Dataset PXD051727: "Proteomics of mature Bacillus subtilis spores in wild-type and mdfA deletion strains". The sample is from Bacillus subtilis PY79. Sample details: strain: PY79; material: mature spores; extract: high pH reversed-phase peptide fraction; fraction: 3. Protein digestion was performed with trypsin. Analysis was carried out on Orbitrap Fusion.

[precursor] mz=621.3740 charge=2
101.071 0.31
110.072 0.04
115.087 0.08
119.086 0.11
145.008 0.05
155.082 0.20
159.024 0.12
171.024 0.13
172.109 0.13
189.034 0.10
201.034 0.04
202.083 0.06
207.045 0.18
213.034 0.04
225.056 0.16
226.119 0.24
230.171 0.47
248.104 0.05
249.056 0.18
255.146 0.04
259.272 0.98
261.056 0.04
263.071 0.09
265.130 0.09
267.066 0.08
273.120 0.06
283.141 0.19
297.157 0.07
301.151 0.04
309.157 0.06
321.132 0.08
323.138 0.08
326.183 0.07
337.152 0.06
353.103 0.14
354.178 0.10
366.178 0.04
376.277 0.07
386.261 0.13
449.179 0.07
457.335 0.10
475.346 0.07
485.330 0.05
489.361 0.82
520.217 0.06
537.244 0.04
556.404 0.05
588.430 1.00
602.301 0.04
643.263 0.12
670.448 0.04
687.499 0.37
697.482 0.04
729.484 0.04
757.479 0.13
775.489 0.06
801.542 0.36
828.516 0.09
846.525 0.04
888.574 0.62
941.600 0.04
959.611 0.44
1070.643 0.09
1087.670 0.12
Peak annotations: 489.361 [y2 +K[+229.1629]L], 588.430 [y3 +V], 687.499 [y4 +V], 801.542 [y5 +N], 888.574 [y6 +S], 959.611 [y7 +A], 1087.670 [y8 +Q], 155.082 [b2 +GP], 283.141 [b3 +Q], 354.178 [b4 +A], 941.600 [y7-H2O], 1070.643 [y8-NH3], 265.130 [b3-H2O], 337.152 [b4-NH3], 537.244 [b6-H2O], 255.146 [a3], 326.183 [a4], 202.083 [int. SN], 226.119 [int. PQ], 273.120 [int. ASN], 297.157 [int. PQA], 301.151 [int. SNV], 457.335 [int. VK[+229.1629]], 556.404 [int. VVK[+229.1629]], 670.448 [int. NVVK[+229.1629]], 101.071 [imm. Q], 230.171 [tag ion]
Suggested sequence: GPQASNVVK[+229.1629]L
Match probability: 0.99
Formula: C52[13C]4H97N14[15N]O16 | Theoretical neutral mass: 1240.7342 Da | Error: -0.6 ppm | Matched intensity: 60% | Backbone bonds with an ion: 7 of 9 | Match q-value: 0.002 | Source protein: Cold shock protein CspD (cspD, P51777) | Position in protein: 57-66 | Organism: Bacillus subtilis | Observed mass: 1240.733 Da | Residues the ladder does not order: G1-P2, K9-L10